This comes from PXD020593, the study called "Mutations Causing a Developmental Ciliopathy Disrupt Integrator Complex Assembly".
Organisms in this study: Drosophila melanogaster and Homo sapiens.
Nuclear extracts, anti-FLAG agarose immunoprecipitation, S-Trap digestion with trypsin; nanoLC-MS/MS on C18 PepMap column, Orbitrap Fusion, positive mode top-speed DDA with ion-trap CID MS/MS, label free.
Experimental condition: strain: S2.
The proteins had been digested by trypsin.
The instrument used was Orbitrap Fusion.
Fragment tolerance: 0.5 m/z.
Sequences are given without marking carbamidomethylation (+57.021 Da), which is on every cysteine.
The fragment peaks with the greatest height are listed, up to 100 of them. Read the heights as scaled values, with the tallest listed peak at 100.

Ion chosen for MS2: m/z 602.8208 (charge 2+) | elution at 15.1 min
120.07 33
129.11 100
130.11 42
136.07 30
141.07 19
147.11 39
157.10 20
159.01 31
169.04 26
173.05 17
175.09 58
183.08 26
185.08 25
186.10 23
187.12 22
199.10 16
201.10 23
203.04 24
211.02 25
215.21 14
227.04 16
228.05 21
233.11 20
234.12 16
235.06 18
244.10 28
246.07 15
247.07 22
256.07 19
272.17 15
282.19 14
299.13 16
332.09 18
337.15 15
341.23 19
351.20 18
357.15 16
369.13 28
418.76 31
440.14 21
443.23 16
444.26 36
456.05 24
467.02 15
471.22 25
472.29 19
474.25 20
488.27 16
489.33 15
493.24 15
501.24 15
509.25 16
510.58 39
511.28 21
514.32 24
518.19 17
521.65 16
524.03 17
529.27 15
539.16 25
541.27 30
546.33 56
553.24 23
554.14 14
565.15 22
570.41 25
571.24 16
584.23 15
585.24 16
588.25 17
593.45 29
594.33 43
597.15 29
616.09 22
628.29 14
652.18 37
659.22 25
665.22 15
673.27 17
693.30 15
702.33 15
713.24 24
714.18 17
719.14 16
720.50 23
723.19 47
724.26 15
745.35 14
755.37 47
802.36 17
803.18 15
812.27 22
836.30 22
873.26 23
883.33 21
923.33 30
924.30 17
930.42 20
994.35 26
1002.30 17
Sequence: IPASLASSGM[Oxidation]VR
Probability correct: 99%
Lower-ranked matches: none found
Molecular formula: C50H89N15O17S; Theoretical neutral mass: 1203.6282 Da; Intensity explained: 21%; Cleavages seen: 8 of 11; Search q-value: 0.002; Protein match: Ada2a-containing complex component 3, isoform D (Atac3, M9NFF9); Position in protein: 402-413; Species: Drosophila melanogaster
Labelled peaks: 175.09 is y1; 565.15 is y5; 652.18 is y6; 723.19 is y7; 836.30 is y8; 418.76 is y8²⁺; 923.33 is y9; 994.35 is y10; 546.33 is y11²⁺; 211.02 is b2; 282.19 is b3; 369.13 is b4; 553.24 is b6; 256.07 is y2-H2O; 183.08 is a2; 724.26 is y7+i; 924.30 is y9+i